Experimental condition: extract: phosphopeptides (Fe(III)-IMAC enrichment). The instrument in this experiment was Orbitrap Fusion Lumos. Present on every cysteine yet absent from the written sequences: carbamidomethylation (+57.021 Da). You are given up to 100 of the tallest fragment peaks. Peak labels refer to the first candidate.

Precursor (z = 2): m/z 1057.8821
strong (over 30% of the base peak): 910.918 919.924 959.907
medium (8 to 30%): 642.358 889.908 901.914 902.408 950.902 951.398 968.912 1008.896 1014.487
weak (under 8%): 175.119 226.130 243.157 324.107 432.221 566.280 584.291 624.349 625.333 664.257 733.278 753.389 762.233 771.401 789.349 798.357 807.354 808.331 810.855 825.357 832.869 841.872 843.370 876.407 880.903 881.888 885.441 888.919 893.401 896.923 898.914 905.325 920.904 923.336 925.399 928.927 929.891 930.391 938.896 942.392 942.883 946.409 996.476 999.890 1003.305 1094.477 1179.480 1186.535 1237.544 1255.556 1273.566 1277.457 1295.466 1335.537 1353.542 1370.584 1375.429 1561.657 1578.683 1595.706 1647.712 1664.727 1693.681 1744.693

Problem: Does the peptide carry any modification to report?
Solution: Yes, it bears phosphorylation on S1, phosphorylation on S3 and phosphorylation on S6.

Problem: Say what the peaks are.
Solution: 175.119 y1 | 226.130 b2-H3PO4 | 324.107 b2 | 432.221 y3 | 624.349 y5-H2O | 625.333 y5-NH3 | 642.358 y5 | 664.257 b5-H3PO4 | 753.389 y6-H2O | 762.233 b5 | 771.401 y6 | 885.441 y7 | 925.399 y15-H3PO4++ | 996.476 y8-H2O | 1003.305 b8-H3PO4 | 1008.896 prec-H3PO4++ | 1014.487 y8 | 1186.535 y10 | 1255.556 y11-H3PO4 | 1353.542 y11 | 1370.584 y12-H3PO4 | 1375.429 b11-H3PO4 | 1693.681 y14-H3PO4

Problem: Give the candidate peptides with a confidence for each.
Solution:
#1 S[Phospho]RS[Phospho]RDS[Phospho]GDENEPIQER (confidence 0.99)

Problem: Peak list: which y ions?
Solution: y1, y3, y5, y6, y7, y8, y10 and y11.

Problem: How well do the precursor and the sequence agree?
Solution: The expected m/z is 1057.8825, making the error -0.4 ppm.